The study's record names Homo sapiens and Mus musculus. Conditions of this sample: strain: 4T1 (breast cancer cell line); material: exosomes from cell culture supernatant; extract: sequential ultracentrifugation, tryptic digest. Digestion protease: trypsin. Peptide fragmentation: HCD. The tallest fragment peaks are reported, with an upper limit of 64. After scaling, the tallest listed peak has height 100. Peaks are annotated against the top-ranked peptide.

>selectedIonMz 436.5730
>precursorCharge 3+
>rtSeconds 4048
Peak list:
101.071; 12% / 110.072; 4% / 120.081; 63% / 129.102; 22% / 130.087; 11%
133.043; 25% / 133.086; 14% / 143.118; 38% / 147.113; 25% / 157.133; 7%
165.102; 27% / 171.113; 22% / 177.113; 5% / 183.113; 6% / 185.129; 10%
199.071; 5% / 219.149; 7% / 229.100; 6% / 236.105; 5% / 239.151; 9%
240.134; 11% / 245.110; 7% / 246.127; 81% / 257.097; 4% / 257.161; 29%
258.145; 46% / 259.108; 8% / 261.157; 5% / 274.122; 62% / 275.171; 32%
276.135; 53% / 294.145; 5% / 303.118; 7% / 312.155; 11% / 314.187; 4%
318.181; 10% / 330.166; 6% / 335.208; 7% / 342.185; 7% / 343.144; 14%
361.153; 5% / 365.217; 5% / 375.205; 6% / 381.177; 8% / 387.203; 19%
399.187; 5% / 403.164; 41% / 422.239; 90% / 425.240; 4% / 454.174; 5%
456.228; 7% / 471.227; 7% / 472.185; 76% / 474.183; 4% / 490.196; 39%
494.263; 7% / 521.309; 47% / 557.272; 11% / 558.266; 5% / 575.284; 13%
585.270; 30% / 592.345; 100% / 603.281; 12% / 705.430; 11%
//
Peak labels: y5 592.345, y3 422.239, a2 246.127, b4-H2O 472.185, F immonium 120.081, b2 274.122, FQ internal 276.135, y4 521.309, y2-NH3 258.145, b3 403.164, b4 490.196, AV-CO internal 143.118, y2 275.171, b5-H2O 585.270, y2-H2O 257.161, a1 133.043, y1 147.113, AV internal 171.113, y1-H2O 129.102, a5 575.284, Q immonium 101.071, b5 603.281, IES-H2O internal 312.155, y6 705.430, y1-NH3 130.087, AVF internal 318.181, IA internal 185.129, IA-CO internal 157.133, VFQ internal 375.205, IES internal 330.166, y4 2+ 261.157
Rank 1: C[+57.0215]IESLIAVFQK (confidence 99%)
Precursor mass error: +1.3 ppm
Measured neutral mass: 1306.697 Da
Order not fixed by the main ion series: C1-I2